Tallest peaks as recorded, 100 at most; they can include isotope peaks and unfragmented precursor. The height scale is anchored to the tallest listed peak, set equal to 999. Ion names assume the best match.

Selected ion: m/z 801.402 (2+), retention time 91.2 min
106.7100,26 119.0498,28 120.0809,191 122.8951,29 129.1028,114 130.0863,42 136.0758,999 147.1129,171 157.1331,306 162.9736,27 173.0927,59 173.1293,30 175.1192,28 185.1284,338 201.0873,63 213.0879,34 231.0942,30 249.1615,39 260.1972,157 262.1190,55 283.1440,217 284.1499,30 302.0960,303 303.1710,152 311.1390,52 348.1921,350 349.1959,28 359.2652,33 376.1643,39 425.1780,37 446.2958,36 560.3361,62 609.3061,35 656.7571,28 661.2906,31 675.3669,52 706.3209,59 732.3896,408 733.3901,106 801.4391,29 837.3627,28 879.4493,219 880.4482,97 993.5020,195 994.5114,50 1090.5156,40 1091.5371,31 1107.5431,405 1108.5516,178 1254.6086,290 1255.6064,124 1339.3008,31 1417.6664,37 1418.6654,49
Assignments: 147.1129 is y1 +K | 260.1972 is y2 +L | 359.2652 is y3 +V | 446.2958 is y4 +S | 560.3361 is y5 +N | 675.3669 is y6 +D | 732.3896 is y7 +G | 879.4493 is y8 +F | 993.5020 is y9 +N | 1107.5431 is y10 +N | 1254.6086 is y11 +F | 1417.6664 is y12 +Y | 185.1284 is b2 +AL | 348.1921 is b3 +Y | 609.3061 is b5 +FN | 129.1028 is y1-H2O | 130.0863 is y1-NH3 | 1090.5156 is y10-NH3 | 706.3209 is b6-NH3 | 157.1331 is a2 | 262.1190 is FN internal | 283.1440 is YF-CO internal | 311.1390 is YF internal | 376.1643 is FNN internal | 120.0809 is imm F | 136.0758 is imm Y | 284.1499 is YF-CO internal 13C | 349.1959 is b3 13C | 733.3901 is y7 13C | 880.4482 is y8 13C | 994.5114 is y9 13C | 1108.5516 is y10 13C | 1255.6064 is y11 13C | 1418.6654 is y12 13C
Top candidate: ALYFNNFGDNSVLK
Match probability: 99%
Mods: none; Formula: C74H108N18O22; Theoretical neutral mass: 1600.7886 Da; Matched intensity: 84%; Bond coverage: 12 of 13; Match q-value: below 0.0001; Taxon: Liquorilactobacillus hordei; Neutral mass: 1600.789 Da; Order taken from the database: A1-L2

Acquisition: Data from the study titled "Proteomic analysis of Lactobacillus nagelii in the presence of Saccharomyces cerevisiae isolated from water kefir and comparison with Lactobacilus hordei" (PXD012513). Proteins were subjected to digestion with trypsin. Acquisition details: instrument Q Exactive HF, fragmentation HCD.